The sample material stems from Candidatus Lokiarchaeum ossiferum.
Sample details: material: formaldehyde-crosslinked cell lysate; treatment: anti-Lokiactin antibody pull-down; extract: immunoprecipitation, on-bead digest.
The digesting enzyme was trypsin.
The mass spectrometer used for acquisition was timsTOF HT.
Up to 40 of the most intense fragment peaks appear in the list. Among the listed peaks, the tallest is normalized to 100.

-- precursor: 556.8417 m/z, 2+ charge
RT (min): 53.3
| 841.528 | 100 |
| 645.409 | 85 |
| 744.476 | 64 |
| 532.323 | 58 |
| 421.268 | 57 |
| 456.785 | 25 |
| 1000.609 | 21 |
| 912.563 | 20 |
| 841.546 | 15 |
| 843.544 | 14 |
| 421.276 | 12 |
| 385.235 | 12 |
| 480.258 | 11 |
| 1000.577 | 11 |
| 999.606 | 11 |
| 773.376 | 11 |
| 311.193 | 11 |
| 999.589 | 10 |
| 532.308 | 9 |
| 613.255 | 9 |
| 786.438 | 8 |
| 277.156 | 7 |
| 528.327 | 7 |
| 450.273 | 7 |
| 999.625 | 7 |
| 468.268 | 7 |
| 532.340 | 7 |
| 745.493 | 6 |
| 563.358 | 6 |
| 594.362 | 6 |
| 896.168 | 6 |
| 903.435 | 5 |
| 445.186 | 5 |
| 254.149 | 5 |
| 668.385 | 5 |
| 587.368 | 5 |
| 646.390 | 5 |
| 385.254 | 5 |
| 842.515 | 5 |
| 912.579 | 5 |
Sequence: ISAPVLFIPR [confident]
Modifications: none
Chemical formula: C54H89N13O12
Calculated monoisotopic mass: 1111.6754 Da
Precursor error: -5.9 ppm
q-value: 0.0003
Source protein: Uncharacterized protein (NEF87_001181, A0ABY6HQQ5)
Species: Candidatus Lokiarchaeum
Residues the ladder does not order: P9-R10
Peak labels: 841.53 -> b8, 645.41 -> y5, 744.48 -> y6, 532.32 -> y4, 421.27 -> y7++, 456.79 -> y8++, 912.56 -> y8, 999.61 -> y9, 450.27 -> b5-H2O, 563.36 -> b6-H2O, 254.15 -> b3-H2O, 385.25 -> y3